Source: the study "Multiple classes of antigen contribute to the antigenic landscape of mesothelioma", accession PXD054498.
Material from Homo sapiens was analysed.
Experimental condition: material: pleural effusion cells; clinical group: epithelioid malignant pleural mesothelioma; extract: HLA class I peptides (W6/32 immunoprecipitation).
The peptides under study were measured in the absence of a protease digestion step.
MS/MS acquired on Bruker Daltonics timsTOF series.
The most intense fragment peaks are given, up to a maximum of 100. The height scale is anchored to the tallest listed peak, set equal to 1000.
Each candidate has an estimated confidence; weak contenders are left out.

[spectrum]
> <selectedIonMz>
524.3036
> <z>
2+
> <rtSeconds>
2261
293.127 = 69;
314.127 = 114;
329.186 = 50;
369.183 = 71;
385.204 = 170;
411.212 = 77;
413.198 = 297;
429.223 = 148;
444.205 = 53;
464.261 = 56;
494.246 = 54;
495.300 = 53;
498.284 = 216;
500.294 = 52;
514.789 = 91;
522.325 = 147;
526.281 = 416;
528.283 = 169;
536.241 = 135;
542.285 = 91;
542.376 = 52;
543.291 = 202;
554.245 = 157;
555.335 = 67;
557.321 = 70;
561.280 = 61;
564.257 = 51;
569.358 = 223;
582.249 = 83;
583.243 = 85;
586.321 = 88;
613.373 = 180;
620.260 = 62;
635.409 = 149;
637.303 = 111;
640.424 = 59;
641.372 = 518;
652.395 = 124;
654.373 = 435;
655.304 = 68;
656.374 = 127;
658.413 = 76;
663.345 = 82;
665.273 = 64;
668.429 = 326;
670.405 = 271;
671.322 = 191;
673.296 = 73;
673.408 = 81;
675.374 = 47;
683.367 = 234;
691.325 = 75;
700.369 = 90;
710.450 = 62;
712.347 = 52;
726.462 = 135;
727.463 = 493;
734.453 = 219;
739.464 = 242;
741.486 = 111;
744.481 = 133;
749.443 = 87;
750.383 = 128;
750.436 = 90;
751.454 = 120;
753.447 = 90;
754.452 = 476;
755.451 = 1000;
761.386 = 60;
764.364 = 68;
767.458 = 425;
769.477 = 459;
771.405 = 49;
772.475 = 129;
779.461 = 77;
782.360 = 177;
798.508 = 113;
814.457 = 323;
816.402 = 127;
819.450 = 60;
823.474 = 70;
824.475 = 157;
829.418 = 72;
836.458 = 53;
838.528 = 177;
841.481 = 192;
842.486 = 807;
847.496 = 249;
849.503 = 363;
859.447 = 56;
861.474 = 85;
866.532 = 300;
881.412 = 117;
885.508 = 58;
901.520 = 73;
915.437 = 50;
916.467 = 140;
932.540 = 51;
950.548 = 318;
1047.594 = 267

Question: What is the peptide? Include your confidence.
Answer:
#1 PTDVLKIVY, very strong, 99%

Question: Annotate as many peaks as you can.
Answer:
314.127,b3
385.204,a4
413.198,b4
429.223,internal-TDVL
498.284,a5
522.325,y4
526.281,b5
635.409,y5
654.373,b6
739.464,a7
749.443,b7-H2O
750.436,b7-NH3
767.458,b7
838.528,a8
849.503,y7
866.532,b8
932.540,y8-H2O
950.548,y8
1047.594,parent
Looks chimeric with: ATRGAALLSW [z=2] - b3 329.186, b6 528.283, b7 641.372, b8 754.452, b9 841.481